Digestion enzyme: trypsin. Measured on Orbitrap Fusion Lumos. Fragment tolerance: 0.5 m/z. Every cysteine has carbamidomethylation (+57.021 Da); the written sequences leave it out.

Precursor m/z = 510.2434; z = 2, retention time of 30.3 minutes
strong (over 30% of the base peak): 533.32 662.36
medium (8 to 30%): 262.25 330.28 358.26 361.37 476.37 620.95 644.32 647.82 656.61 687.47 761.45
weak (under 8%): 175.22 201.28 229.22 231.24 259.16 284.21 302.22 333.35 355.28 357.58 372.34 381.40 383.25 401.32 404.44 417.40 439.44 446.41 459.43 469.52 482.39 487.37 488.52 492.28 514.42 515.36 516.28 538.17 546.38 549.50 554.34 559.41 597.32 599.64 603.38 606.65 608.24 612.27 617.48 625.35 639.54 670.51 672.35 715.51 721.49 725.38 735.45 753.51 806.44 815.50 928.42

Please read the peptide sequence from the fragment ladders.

The precursor, m/z 510.2434 with charge state 2+, has neutral mass 1018.472 Da.

y fragments, read from the C-terminus, starting with one water and one proton (19.018):
y1 175.22: +156.20 = R
y2 262.25: +87.03 = S
y3 361.37: +99.12 = V
y4 476.37: +115.00 = D
y5 533.32: +56.95 = G
y6 662.36: +129.04 = E
y7 761.45: +99.09 = V
From: last y ion; to: whole peptide (MH+); difference: 258.03 = perhaps E + E

Reading from the N-terminal end, the b series starts at a proton (1.007):
b2 259.16: +258.15 = perhaps E + E
b3 358.26: +99.10 = V
b4 487.37: +129.11 = E

The steps fix (258.15 Da)VEGDVSR, where a mass stands for residues that they leave open.

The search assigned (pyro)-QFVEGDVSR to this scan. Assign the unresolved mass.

258.15 Da is (pyro)-QF, whose residues add up to 258.100.
The whole peptide comes to 1018.472 Da, against 1018.472 measured.

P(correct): 99%
Peak assignments: 662.36 is y6, 533.32 is y5, 644.32 is y6-H2O, 361.37 is y3, 358.26 is b3, 262.25 is y2, 476.37 is y4, 330.28 is a3, 761.45 is y7, 231.24 is a2, 381.40 is y7^2+, 487.37 is b4, 175.22 is y1, 259.16 is b2, 515.36 is y5-H2O